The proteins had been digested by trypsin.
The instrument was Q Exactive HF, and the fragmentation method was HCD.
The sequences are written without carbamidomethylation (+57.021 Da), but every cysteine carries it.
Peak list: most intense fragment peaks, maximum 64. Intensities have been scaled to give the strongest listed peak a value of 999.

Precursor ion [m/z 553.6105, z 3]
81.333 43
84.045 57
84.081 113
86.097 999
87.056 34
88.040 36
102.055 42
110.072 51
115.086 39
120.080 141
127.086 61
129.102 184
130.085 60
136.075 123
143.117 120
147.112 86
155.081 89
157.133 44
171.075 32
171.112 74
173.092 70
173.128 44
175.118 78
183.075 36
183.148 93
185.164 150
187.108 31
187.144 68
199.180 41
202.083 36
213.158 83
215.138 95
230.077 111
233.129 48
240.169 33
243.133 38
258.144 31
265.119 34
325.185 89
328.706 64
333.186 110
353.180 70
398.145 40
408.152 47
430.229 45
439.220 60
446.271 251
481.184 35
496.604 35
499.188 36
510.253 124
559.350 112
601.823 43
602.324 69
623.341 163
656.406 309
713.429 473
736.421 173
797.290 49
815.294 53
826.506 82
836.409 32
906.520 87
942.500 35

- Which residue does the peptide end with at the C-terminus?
  Arginine, R.

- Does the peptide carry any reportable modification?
  No, there is none to report.

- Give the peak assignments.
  [(175.118, "y1"), (333.186, "y3"), (446.271, "y4"), (559.350, "y5"), (656.406, "y6"), (328.706, "y6^2"), (713.429, "y7"), (826.506, "y8"), (623.341, "y12^2"), (230.077, "b2"), (815.294, "b8-H2O"), (87.056, "a1"), (202.083, "a2"), (127.086, "int GP-CO"), (143.117, "int IG-CO"), (155.081, "int GP"), (171.112, "int IG"), (187.144, "int TI-CO"), (215.138, "int TI"), (86.097, "L/I immonium"), (88.040, "D immonium")]

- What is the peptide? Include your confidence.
  NDSPCGTTIGPILASR (99%)

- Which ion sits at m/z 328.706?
  m/z 328.706 is identified as y6^2, representing the last 6 residues (PILASR), charge 2+.

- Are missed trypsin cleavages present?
  No missed sites.